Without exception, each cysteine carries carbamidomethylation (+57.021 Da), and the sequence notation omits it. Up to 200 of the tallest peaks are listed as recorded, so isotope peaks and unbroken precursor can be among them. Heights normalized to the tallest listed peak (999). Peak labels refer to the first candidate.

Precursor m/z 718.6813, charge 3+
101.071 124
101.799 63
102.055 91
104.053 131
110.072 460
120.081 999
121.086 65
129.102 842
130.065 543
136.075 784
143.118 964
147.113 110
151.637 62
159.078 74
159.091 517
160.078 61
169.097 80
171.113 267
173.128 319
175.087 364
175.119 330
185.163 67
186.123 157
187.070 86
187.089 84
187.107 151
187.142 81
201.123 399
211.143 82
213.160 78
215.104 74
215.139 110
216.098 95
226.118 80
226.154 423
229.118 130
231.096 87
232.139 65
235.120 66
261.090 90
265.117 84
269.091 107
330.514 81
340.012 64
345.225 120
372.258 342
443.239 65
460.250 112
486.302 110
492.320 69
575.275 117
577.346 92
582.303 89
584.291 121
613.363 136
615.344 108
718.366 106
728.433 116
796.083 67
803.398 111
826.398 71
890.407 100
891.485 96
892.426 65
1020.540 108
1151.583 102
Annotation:
102.055: imm E
104.053: imm M
129.102: y(1)-18
136.075: imm Y
143.118: a(2)
147.113: y(1)
159.091: imm W
171.113: b(2)
372.258: y(3)
486.302: y(4)
575.275: y(9)-18^2
584.291: y(9)^2
615.344: y(5)
728.433: y(6)
891.485: y(7)
1020.540: y(8)
Sequence: GITWGEETLM(ox)EYLENPKK - confident
Calculated monoisotopic mass: 2153.0351 Da
Intensity explained: 39%
Cleavages seen: 9 of 17
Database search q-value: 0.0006
Stretches of unproven order: G1-I2, T3-L9, P16-K17

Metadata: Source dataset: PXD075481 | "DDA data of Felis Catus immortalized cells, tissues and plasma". The sample under study is from Felis catus. Sample details: material: brain tissue; health: healthy. Protease used: trypsin. Fragment spectra were generated by HCD and measured on Q Exactive HF.